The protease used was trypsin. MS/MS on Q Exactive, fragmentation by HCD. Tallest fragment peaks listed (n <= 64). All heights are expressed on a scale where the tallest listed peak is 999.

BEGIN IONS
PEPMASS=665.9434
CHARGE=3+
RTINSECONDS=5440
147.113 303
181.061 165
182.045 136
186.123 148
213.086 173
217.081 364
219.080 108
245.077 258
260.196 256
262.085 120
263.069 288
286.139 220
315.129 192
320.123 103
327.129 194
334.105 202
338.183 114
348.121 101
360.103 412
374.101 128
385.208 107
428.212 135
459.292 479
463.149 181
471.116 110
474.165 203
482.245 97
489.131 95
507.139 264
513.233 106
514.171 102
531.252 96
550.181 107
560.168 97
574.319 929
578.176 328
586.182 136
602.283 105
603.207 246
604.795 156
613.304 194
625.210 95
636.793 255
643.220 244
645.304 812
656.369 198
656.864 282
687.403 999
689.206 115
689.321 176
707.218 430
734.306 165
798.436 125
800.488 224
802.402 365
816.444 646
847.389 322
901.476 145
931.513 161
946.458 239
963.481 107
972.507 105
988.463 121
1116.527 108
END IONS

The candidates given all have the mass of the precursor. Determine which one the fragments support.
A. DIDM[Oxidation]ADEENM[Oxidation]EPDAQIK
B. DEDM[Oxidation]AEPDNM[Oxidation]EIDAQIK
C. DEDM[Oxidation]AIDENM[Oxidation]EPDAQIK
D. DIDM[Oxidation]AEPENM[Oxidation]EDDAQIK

Option B: DEDM[Oxidation]AEPDNM[Oxidation]EIDAQIK.

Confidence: 0.99
Identified fragments: 147.113 is y1; 213.086 is int(PD); 217.081 is a2; 219.080 is int(M[Oxidation]A); 245.077 is b2; 260.196 is y2; 262.085 is int(NM[Oxidation]); 263.069 is int(DM[Oxidation]); 315.129 is int(DAQ); 327.129 is int(PDN); 334.105 is int(DM[Oxidation]A); 348.121 is int(M[Oxidation]AE); 360.103 is b3; 428.212 is int(IDAQ); 459.292 is y4; 463.149 is int(EDM[Oxidation]A); 474.165 is int(PDNM[Oxidation]); 482.245 is y8^2; 489.131 is b4-H2O; 507.139 is b4; 550.181 is a5; 560.168 is b5-H2O; 574.319 is y5; 578.176 is b5; 603.207 is int(PDNM[Oxidation]E); 613.304 is y11-CH4SO^2; 636.793 is y11-NH3^2; 643.220 is b6-CH4SO; 645.304 is y11^2; 687.403 is y6; 689.206 is b6-H2O; 707.218 is b6; 798.436 is y7-H2O; 816.444 is y7; 946.458 is y8-NH3; 963.481 is y8